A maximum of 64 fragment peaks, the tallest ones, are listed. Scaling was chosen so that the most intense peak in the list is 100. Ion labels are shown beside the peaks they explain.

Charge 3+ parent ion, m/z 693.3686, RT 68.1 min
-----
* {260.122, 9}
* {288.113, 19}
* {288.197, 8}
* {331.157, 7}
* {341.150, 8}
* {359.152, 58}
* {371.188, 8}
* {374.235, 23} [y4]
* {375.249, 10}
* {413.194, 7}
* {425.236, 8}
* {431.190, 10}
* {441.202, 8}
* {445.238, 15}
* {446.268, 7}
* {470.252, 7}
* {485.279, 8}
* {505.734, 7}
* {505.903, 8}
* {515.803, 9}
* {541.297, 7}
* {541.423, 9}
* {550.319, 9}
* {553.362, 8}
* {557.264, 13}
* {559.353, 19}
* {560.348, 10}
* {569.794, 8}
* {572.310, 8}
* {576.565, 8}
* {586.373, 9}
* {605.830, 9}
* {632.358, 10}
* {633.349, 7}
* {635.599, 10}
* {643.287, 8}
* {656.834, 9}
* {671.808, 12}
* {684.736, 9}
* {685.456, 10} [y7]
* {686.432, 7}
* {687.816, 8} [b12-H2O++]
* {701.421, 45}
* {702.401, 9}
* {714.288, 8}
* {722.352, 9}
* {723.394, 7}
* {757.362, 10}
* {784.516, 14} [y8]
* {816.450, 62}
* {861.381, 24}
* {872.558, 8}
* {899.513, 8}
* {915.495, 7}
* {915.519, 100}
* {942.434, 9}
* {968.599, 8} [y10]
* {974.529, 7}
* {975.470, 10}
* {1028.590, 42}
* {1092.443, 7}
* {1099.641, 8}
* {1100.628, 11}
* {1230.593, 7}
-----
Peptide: TFYGLHQDFPSVVLVGLGK with an M+1 precursor
Reliability: 50%
Precursor neutral mass: 2077.084 Da (M+1 peak)

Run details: Recorded for this sample: organism: Macaca fascicularis; material: sperm. Digestion was done with trypsin. For these measurements the instrument was timsTOF Pro.